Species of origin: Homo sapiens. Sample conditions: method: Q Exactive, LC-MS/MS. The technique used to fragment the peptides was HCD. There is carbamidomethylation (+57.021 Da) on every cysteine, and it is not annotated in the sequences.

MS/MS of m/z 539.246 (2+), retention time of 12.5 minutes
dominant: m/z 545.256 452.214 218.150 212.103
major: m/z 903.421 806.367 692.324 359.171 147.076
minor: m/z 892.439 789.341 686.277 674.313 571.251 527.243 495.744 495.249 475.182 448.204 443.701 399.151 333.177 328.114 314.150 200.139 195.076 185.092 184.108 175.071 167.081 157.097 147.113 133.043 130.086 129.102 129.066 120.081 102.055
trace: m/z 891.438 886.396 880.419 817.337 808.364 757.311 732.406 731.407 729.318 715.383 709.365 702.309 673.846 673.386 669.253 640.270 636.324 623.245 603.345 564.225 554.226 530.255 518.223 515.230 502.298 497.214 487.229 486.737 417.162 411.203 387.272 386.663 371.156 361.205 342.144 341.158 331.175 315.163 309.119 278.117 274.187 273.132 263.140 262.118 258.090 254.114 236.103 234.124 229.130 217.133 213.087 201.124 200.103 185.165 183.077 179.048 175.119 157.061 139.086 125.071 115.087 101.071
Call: SSPNFPDDAK
Match probability: 99%
Modified residues: none
Peak assignments: Imm-F 120.081, y1-18 129.102, y1-17 130.086, a2 147.076, y1 147.113, b2-18 157.061, int(SP-28) 157.097, int(SP-18) 167.081, b2 175.071, int(PN-28) 184.108, int(SP) 185.092, y2-18 200.139, y2-17 201.124, int(PN) 212.103, int(PD) 213.087, y2 218.150, int(NF-28) 234.124, b3-18 254.114, int(NF) 262.118, y5(2+) 273.132, y3-18 315.163, int(PDD) 328.114, y3 333.177, int(PNF) 359.171, int(PDDA) 399.151, y8-17(2+) 443.701, y4 448.204, y8(2+) 452.214, int(FPDD) 475.182, b5-18 515.230, y5-18 527.243, y5 545.256, int(PNFPD) 571.251, y6-18 674.313, int(PNFPDD) 686.277, y6 692.324, y7-17 789.341, y7 806.367, y8-17 886.396, y8 903.421